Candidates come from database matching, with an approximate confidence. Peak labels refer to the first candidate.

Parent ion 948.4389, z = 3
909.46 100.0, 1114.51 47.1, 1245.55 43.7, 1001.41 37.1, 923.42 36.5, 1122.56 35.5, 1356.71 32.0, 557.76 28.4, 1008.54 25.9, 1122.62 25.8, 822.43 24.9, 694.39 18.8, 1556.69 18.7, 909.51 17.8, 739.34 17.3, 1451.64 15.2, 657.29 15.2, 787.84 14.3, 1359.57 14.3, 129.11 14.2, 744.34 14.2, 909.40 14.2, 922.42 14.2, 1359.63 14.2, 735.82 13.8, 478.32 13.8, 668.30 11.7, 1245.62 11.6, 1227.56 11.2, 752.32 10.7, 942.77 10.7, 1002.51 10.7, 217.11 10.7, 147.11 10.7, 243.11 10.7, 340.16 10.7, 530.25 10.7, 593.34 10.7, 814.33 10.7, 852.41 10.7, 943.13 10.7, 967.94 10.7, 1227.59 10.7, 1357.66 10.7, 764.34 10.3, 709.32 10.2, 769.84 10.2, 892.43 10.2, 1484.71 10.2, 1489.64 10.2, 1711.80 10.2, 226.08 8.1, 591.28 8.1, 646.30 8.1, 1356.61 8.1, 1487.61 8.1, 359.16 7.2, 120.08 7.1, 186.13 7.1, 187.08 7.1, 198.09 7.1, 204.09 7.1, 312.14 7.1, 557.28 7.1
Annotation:
| m/z | ion |
|---|---|
| 147.11 | y1 +K |
| 593.34 | y5 |
| 694.39 | y6 +T |
| 822.43 | y7 +Q |
| 909.46 | y8 +S |
| 1008.54 | y9 +V |
| 1122.56 | y10 +N |
| 1356.71 | y12 +SF |
| 1484.71 | y13 +Q |
| 657.29 | b5 |
| 744.34 | b6 +S |
| 1114.51 | b9 +EQL |
| 557.76 | b9 2+ |
| 1245.55 | b10 +M |
| 787.84 | b13 2+ +NQS |
| 967.94 | b16 2+ +FNV |
| 892.43 | y8-NH3 |
| 1711.80 | y15-H2O |
| 1227.56 | b10-H2O |
| 735.82 | b12-NH3 2+ |
| 1556.69 | b13-H2O |
| 909.40 | b15-H2O 2+ |
| 942.77 | parent-NH3 3+ |
| 243.11 | internal-NQ |
| 120.08 | F immonium |
Peptide: VYEHQSEQLMNQSFNVSQTDFAIK (0.99)
Formula: C124H187N33O42S
Neutral mass: 2842.295 Da
Residues whose order the peaks leave open: V1-Q5, E7-L9, D20-I23

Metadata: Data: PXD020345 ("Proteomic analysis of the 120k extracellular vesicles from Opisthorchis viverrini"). Organism of origin: Opisthorchis viverrini. Recorded for this sample: material: 120k extracellular vesicles from adult worm excretory/secretory products; medium: RPMI 1640 with 1% glucose; extract: surface peptides (trypsin shaving). The protein sample was treated with trypsin for digestion. Instrument = TripleTOF 6600.